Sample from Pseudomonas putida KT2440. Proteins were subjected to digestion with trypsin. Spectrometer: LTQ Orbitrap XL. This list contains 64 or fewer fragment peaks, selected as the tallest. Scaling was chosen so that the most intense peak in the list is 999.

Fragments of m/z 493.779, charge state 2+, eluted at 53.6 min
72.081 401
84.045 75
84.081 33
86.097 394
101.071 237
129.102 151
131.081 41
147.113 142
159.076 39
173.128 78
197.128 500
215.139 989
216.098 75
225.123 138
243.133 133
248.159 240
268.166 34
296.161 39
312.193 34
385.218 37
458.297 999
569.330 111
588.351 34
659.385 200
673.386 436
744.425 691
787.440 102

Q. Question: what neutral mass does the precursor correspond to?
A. Taking the proton mass 1.00728 off the m/z and then multiplying by 2 gives 985.543 Da.

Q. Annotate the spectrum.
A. 147.113 y1 +K, 248.159 y2 +T, 458.297 y4 +PL, 673.386 y6 +SQ, 744.425 y7 +A, 243.133 b2 +EL, 129.102 y1-H2O, 569.330 y5-NH3, 225.123 b2-H2O, 296.161 b3-H2O, 215.139 a2, 131.081 int AS-CO, 159.076 int AS, 216.098 int SQ, 312.193 int PLT, 84.045 Imm-E-H2O, 84.081 Imm-K-NH3, 86.097 Imm-L/I, 101.071 Imm-Q

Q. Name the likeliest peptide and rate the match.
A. ELASQPLTK (almost certain)

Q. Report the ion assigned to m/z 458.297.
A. m/z 458.297 corresponds to y4, i.e. the last 4 residues (PLTK), charge 1+.